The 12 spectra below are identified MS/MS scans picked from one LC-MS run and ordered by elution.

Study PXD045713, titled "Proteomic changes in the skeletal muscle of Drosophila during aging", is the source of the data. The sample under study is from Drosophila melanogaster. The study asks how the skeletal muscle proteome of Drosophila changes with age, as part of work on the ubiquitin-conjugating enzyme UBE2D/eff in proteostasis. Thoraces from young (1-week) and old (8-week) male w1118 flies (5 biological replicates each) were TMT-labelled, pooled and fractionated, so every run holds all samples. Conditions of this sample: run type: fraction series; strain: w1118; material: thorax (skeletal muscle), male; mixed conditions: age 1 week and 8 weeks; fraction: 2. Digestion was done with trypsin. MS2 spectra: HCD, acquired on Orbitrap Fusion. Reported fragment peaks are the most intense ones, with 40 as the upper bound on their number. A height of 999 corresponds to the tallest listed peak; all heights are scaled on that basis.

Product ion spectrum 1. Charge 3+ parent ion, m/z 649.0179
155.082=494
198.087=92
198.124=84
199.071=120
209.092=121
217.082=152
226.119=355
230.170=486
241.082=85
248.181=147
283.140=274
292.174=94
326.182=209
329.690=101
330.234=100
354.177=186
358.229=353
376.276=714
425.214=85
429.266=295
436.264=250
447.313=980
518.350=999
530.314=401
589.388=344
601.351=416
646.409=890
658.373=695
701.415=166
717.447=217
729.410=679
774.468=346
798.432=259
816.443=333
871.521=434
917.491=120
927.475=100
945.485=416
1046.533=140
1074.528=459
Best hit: (+229.16)-QATAGASEEPGAGAAAK(+229.16) - 99%
Monoisotopic mass: 1944.0318 Da | Precursor mass error: +0.0 ppm | Order not fixed by the main ion series: none
Identified fragments: 376.276 = y(1) +K(+229.16) | 447.313 = y(2) +A | 518.350 = y(3) +A | 589.388 = y(4) +A | 646.409 = y(5) +G | 717.447 = y(6) +A | 774.468 = y(7) +G | 871.521 = y(8) +P | 436.264 = y(8)²⁺ | 358.229 = b(1) +(+229.16)-Q | 429.266 = b(2) +A | 530.314 = b(3) +T | 601.351 = b(4) +A | 658.373 = b(5) +G | 729.410 = b(6) +A | 816.443 = b(7) +S | 945.485 = b(8) +E | 1074.528 = b(9) +E | 798.432 = b(7)-H2O | 927.475 = b(8)-H2O | 330.234 = a(1) | 701.415 = a(6) | 917.491 = a(8) | 1046.533 = a(9) | 155.082 = internal PG | 199.071 = internal SE-H2O | 217.082 = internal SE | 226.119 = internal PGA | 283.140 = internal PGAG | 354.177 = internal PGAGA | 425.214 = internal PGAGAA | 230.170 = intact tag

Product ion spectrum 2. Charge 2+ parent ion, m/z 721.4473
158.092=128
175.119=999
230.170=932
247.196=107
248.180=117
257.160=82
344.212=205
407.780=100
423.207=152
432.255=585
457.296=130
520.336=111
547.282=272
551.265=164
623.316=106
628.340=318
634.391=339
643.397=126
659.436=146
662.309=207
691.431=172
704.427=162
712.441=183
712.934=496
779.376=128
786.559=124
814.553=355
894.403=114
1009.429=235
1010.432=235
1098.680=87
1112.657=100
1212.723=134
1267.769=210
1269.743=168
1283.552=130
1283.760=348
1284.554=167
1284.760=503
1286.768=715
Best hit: (+229.16)-NLK(+229.16)PQIDR - 95%
Monoisotopic mass: 1440.8818 Da | Precursor mass error: -1.2 ppm | Order not fixed by the main ion series: P4-Q5, I6-D7
Identified fragments: 175.119 = y(1) +R | 628.340 = y(5) | 1098.680 = y(7) +LK(+229.16) | 344.212 = b(1) +(+229.16)-N | 457.296 = b(2) +L | 814.553 = b(3) +K(+229.16) | 520.336 = b(5)²⁺ +PQ | 1267.769 = b(7) +ID | 634.391 = b(7)²⁺ | 158.092 = y(1)-NH3 | 786.559 = a(3) | 712.441 = precursor-H2O²⁺ | 712.934 = precursor-NH3²⁺ | 230.170 = intact tag

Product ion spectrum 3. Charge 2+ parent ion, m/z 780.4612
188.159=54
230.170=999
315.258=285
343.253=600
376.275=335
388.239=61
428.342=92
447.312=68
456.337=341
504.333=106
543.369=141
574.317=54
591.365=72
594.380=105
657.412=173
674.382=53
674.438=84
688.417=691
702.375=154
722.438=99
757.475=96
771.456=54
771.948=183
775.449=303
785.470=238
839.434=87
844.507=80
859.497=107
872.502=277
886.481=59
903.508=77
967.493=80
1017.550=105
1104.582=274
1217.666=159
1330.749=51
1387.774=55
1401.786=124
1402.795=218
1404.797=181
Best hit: (+229.16)-LISNQSPSQK(+229.16) - 99%
Monoisotopic mass: 1558.9085 Da | Precursor mass error: -0.4 ppm | Protein's organism: Drosophila melanogaster | Order not fixed by the main ion series: none
Identified fragments: 376.275 = y(1) +K(+229.16) | 504.333 = y(2) +Q | 591.365 = y(3) +S | 688.417 = y(4) +P | 775.449 = y(5) +S | 903.508 = y(6) +Q | 1017.550 = y(7) +N | 1104.582 = y(8) +S | 1217.666 = y(9) +I | 343.253 = b(1) +(+229.16)-L | 456.337 = b(2) +I | 543.369 = b(3) +S | 657.412 = b(4) +N | 785.470 = b(5) +Q | 872.502 = b(6) +S | 886.481 = y(6)-NH3 | 315.258 = a(1) | 428.342 = a(2) | 757.475 = a(5) | 844.507 = a(6) | 771.456 = precursor-H2O²⁺ | 771.948 = precursor-NH3²⁺ | 230.170 = intact tag

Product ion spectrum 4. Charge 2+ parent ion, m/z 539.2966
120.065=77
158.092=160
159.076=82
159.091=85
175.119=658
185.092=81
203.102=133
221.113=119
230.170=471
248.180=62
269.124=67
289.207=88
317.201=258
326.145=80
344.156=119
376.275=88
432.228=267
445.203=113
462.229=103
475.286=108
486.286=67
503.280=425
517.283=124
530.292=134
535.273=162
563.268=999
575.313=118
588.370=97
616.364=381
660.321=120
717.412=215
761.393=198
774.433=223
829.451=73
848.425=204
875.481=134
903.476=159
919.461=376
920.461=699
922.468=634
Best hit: (+229.16)-SWLTGER - 99%
Monoisotopic mass: 1076.5817 Da | Precursor mass error: -2.9 ppm | Protein's organism: Drosophila melanogaster | Order not fixed by the main ion series: none
Identified fragments: 175.119 = y(1) +R | 462.229 = y(4) +TGE | 575.313 = y(5) +L | 761.393 = y(6) +W | 317.201 = b(1) +(+229.16)-S | 503.280 = b(2) +W | 616.364 = b(3) +L | 717.412 = b(4) +T | 774.433 = b(5) +G | 903.476 = b(6) +E | 158.092 = y(1)-NH3 | 344.156 = y(3)-NH3 | 445.203 = y(4)-NH3 | 289.207 = a(1) | 475.286 = a(2) | 588.370 = a(3) | 875.481 = a(6) | 530.292 = precursor-H2O²⁺ | 159.076 = internal TG | 159.091 = immonium W | 230.170 = intact tag

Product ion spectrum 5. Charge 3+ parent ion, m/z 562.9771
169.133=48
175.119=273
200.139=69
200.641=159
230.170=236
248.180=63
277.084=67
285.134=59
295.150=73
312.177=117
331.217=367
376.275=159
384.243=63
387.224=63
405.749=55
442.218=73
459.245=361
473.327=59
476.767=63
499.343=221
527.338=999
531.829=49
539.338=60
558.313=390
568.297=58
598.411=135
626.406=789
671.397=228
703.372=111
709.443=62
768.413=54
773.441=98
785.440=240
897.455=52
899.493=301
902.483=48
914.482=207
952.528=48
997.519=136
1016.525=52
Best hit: (+229.16)-TPVVM(+15.99)ENLVFHR - 99%
Monoisotopic mass: 1685.9126 Da | Precursor mass error: -1.9 ppm | Order not fixed by the main ion series: P2-V3
Identified fragments: 175.119 = y(1) +R | 312.177 = y(2) +H | 459.245 = y(3) +F | 558.313 = y(4) +V | 671.397 = y(5) +L | 785.440 = y(6) +N | 914.482 = y(7) +E | 331.217 = b(1) +(+229.16)-T | 527.338 = b(3) +PV | 626.406 = b(4) +V | 773.441 = b(5) +M(+15.99) | 902.483 = b(6) +E | 1016.525 = b(7) +N | 295.150 = y(2)-NH3 | 442.218 = y(3)-NH3 | 768.413 = y(6)-NH3 | 897.455 = y(7)-NH3 | 997.519 = y(8)-CH4SO | 709.443 = b(5)-CH4SO | 952.528 = b(7)-CH4SO | 499.343 = a(3) | 598.411 = a(4) | 277.084 = internal M(+15.99)E | 285.134 = internal FH | 230.170 = intact tag

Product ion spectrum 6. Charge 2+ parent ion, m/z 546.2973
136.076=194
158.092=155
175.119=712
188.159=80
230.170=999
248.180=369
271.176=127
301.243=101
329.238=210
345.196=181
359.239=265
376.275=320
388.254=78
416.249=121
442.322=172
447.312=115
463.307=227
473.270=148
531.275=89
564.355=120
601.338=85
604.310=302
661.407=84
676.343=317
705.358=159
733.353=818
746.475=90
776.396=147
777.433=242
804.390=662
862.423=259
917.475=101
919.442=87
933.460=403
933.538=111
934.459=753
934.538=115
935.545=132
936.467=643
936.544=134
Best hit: (+229.16)-WGMEALR - 99%
Monoisotopic mass: 1090.5796 Da | Precursor mass error: +0.4 ppm | Order not fixed by the main ion series: none
Identified fragments: 175.119 = y(1) +R | 359.239 = y(3) +AL | 676.343 = y(6) +GME | 416.249 = b(1) +(+229.16)-W | 473.270 = b(2) +G | 604.310 = b(3) +M | 733.353 = b(4) +E | 804.390 = b(5) +A | 917.475 = b(6) +L | 158.092 = y(1)-NH3 | 271.176 = y(2)-NH3 | 388.254 = a(1) | 705.358 = a(4) | 776.396 = a(5) | 230.170 = intact tag

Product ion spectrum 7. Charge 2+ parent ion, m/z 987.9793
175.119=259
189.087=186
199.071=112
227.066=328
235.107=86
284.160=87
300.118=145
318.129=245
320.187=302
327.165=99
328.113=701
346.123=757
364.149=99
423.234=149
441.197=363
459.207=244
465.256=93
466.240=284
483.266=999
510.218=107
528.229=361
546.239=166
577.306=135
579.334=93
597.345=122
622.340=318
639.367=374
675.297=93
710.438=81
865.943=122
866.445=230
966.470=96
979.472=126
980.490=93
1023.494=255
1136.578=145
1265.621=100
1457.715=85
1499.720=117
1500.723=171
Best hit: (+42.01)-SDTISFELGSAADRPPNR - 90%
Monoisotopic mass: 1973.9443 Da | Precursor mass error: -0.1 ppm | Protein's organism: Drosophila melanogaster | Order not fixed by the main ion series: S1-D2, F6-E7, L8-D13, P15-N17
Identified fragments: 175.119 = y(1) +R | 483.266 = y(4) +PPN | 639.367 = y(5) +R | 577.306 = y(11)²⁺ | 865.943 = y(16)²⁺ | 346.123 = b(3) +(+42.01)-SDT | 459.207 = b(4) +I | 546.239 = b(5) +S | 465.256 = y(4)-H2O | 466.240 = y(4)-NH3 | 622.340 = y(5)-NH3 | 966.470 = y(9)-NH3 | 1023.494 = y(10)-NH3 | 1136.578 = y(11)-NH3 | 1265.621 = y(12)-NH3 | 1499.720 = y(14)-NH3 | 227.066 = b(2)-H2O | 328.113 = b(3)-H2O | 441.197 = b(4)-H2O | 528.229 = b(5)-H2O | 675.297 = b(6)-H2O | 318.129 = a(3) | 979.472 = precursor-NH3²⁺ | 235.107 = internal SF | 364.149 = internal SFE | 866.445 = y(16)²⁺ M+1 | 1500.723 = y(14)-NH3 M+1

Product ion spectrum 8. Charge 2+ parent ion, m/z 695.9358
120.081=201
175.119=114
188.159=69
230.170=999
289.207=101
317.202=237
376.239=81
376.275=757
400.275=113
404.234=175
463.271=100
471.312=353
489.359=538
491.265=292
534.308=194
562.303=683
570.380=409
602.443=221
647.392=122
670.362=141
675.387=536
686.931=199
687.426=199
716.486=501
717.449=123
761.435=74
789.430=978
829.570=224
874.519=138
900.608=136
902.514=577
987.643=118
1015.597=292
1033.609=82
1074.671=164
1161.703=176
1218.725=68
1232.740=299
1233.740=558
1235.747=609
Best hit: (+229.16)-SSSAINILK(+229.16) - 99%
Monoisotopic mass: 1389.8597 Da | Precursor mass error: -1.9 ppm | Protein's organism: Drosophila melanogaster | Order not fixed by the main ion series: none
Identified fragments: 376.275 = y(1) +K(+229.16) | 489.359 = y(2) +L | 602.443 = y(3) +I | 716.486 = y(4) +N | 829.570 = y(5) +I | 900.608 = y(6) +A | 987.643 = y(7) +S | 1074.671 = y(8) +S | 317.202 = b(1) +(+229.16)-S | 404.234 = b(2) +S | 491.265 = b(3) +S | 562.303 = b(4) +A | 675.387 = b(5) +I | 789.430 = b(6) +N | 902.514 = b(7) +I | 1015.597 = b(8) +L | 289.207 = a(1) | 376.239 = a(2) | 463.271 = a(3) | 534.308 = a(4) | 647.392 = a(5) | 761.435 = a(6) | 874.519 = a(7) | 686.931 = precursor-H2O²⁺ | 687.426 = precursor-NH3²⁺ | 230.170 = intact tag

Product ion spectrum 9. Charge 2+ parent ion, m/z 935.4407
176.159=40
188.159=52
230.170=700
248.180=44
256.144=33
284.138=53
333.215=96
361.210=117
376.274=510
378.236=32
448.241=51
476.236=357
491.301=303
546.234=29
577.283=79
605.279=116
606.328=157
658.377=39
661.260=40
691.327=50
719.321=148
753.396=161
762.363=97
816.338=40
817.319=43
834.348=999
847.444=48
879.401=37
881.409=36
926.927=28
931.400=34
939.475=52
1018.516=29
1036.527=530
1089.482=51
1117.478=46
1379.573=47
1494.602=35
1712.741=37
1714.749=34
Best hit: (+229.16)-MDENDPWFDDK(+229.16) - 99%
Monoisotopic mass: 1868.8657 Da | Precursor mass error: +0.6 ppm | Protein's organism: Drosophila melanogaster | Order not fixed by the main ion series: none
Identified fragments: 376.274 = y(1) +K(+229.16) | 491.301 = y(2) +D | 606.328 = y(3) +D | 753.396 = y(4) +F | 939.475 = y(5) +W | 1036.527 = y(6) +P | 361.210 = b(1) +(+229.16)-M | 476.236 = b(2) +D | 605.279 = b(3) +E | 719.321 = b(4) +N | 834.348 = b(5) +D | 931.400 = b(6) +P | 1117.478 = b(7) +W | 1379.573 = b(9) +FD | 1494.602 = b(10) +D | 1018.516 = y(6)-H2O | 816.338 = b(5)-H2O | 817.319 = b(5)-NH3 | 333.215 = a(1) | 448.241 = a(2) | 577.283 = a(3) | 691.327 = a(4) | 1089.482 = a(7) | 926.927 = precursor-NH3²⁺ | 256.144 = internal PW-CO | 284.138 = internal PW | 546.234 = internal DPWF | 661.260 = internal PWFDD | 230.170 = intact tag

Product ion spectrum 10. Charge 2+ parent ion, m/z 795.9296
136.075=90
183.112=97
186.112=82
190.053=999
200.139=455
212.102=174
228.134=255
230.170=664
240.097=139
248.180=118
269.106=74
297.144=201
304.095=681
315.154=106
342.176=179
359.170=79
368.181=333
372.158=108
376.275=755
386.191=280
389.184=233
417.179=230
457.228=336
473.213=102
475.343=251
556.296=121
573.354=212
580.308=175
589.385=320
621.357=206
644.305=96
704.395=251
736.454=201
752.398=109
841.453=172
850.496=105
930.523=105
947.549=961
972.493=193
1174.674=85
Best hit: (+42.01)-M(+15.99)NINLPNFNVK(+229.16) - 99%
Monoisotopic mass: 1589.8439 Da | Precursor mass error: +0.5 ppm | Order not fixed by the main ion series: N4-L5
Identified fragments: 376.275 = y(1) +K(+229.16) | 475.343 = y(2) +V | 589.385 = y(3) +N | 736.454 = y(4) +F | 850.496 = y(5) +N | 947.549 = y(6) +P | 1174.674 = y(8) +NL | 190.053 = b(1) +(+42.01)-M(+15.99) | 304.095 = b(2) +N | 417.179 = b(3) +I | 644.305 = b(5) +NL | 930.523 = y(6)-NH3 | 240.097 = b(2)-CH4SO | 580.308 = b(5)-CH4SO | 389.184 = a(3) | 200.139 = internal NI-CO | 212.102 = internal PN | 228.134 = internal NI | 342.176 = internal NIN | 359.170 = internal PNF | 473.213 = internal PNFN | 230.170 = intact tag

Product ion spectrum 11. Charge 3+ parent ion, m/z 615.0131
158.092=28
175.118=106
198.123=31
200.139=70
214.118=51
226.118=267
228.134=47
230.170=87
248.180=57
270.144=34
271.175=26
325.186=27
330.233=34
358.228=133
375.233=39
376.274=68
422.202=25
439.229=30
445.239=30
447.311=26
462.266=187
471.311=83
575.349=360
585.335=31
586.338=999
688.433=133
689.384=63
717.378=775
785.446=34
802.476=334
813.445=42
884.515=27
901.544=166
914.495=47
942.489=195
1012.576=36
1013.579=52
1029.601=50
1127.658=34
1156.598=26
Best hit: (+229.16)-QIDMPQVNILSSLR - 99%
Monoisotopic mass: 1842.0236 Da | Precursor mass error: -3.3 ppm | Protein's organism: Drosophila melanogaster | Order not fixed by the main ion series: S12-L13
Identified fragments: 175.118 = y(1) +R | 375.233 = y(3) +SL | 462.266 = y(4) +S | 575.349 = y(5) +L | 688.433 = y(6) +I | 802.476 = y(7) +N | 901.544 = y(8) +V | 1029.601 = y(9) +Q | 358.228 = b(1) +(+229.16)-Q | 471.311 = b(2) +I | 586.338 = b(3) +D | 717.378 = b(4) +M | 942.489 = b(6) +PQ | 158.092 = y(1)-NH3 | 271.175 = y(2)-NH3 | 445.239 = y(4)-NH3 | 785.446 = y(7)-NH3 | 884.515 = y(8)-NH3 | 1012.576 = y(9)-NH3 | 330.233 = a(1) | 689.384 = a(4) | 914.495 = a(6) | 198.123 = internal PQ-CO | 200.139 = internal QV-CO | 214.118 = internal VN | 226.118 = internal PQ | 228.134 = internal QV | 325.186 = internal PQV | 439.229 = internal PQVN | 230.170 = intact tag

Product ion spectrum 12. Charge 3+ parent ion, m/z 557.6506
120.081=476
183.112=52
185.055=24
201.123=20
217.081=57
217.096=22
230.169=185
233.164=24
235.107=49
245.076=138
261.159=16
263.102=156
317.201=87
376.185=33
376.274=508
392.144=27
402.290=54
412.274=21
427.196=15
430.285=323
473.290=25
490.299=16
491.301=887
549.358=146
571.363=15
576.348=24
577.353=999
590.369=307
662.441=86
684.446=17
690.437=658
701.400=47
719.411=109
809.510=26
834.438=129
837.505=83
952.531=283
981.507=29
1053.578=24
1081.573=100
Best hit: (+229.16)-SLFIFDEVDK(+229.16) - 99%
Monoisotopic mass: 1669.9333 Da | Precursor mass error: -2.0 ppm | Order not fixed by the main ion series: none
Identified fragments: 376.274 = y(1) +K(+229.16) | 491.301 = y(2) +D | 590.369 = y(3) +V | 719.411 = y(4) +E | 834.438 = y(5) +D | 981.507 = y(6) +F | 317.201 = b(1) +(+229.16)-S | 430.285 = b(2) +L | 577.353 = b(3) +F | 690.437 = b(4) +I | 837.505 = b(5) +F | 952.531 = b(6) +D | 1081.573 = b(7) +E | 473.290 = y(2)-H2O | 701.400 = y(4)-H2O | 412.274 = b(2)-H2O | 402.290 = a(2) | 549.358 = a(3) | 662.441 = a(4) | 809.510 = a(5) | 1053.578 = a(7) | 217.081 = internal DE-CO | 233.164 = internal LF-CO | 235.107 = internal FD-CO | 245.076 = internal DE | 261.159 = internal LF | 263.102 = internal FD | 376.185 = internal IFD | 392.144 = internal FDE | 120.081 = immonium F | 230.169 = intact tag